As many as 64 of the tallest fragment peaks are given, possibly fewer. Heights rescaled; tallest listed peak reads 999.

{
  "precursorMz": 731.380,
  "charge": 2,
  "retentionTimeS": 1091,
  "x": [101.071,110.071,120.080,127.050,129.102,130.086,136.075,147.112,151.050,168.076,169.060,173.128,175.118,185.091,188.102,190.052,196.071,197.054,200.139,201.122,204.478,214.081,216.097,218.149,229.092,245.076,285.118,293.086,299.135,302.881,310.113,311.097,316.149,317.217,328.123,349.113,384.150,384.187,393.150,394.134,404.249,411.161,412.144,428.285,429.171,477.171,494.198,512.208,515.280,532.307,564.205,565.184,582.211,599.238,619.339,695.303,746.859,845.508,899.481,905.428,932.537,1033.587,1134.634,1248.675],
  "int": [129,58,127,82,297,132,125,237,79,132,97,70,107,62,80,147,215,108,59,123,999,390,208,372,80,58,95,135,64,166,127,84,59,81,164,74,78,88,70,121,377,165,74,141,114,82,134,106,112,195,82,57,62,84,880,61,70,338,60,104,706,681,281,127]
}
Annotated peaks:
mz,ion
619.339,y6
932.537,y9
1033.587,y10
214.081,b2
404.249,y4
218.149,y2
845.508,y8
129.102,y1-18
1134.634,y11
147.112,y1
196.071,b2-18
216.097,int(NT)
532.307,y5
411.161,b4-18
328.123,b3
130.086,y1-17
101.071,immonium Q
1248.675,y12
310.113,b3-18
201.122,y2-17
429.171,b4
515.280,y5-17
197.054,b2-17
512.208,b5-18
311.097,b3-17
599.238,b6-18
317.217,y3
188.102,int(NT-28)
229.092,int(NN)
412.144,b4-17
200.139,y2-18
What it could be:
1. (ac)-GNNTTSLLSQSVAK - 45%
2. something else - 55%

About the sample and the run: Source organism: Mus musculus. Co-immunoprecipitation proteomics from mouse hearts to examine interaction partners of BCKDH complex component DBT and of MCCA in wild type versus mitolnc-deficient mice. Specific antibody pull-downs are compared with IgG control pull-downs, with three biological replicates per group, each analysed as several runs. The sample: genotype: wild type; treatment: anti-MCCA antibody pull-down. Digestion protease: trypsin. The spectra come from Q Exactive, and fragmentation was by HCD.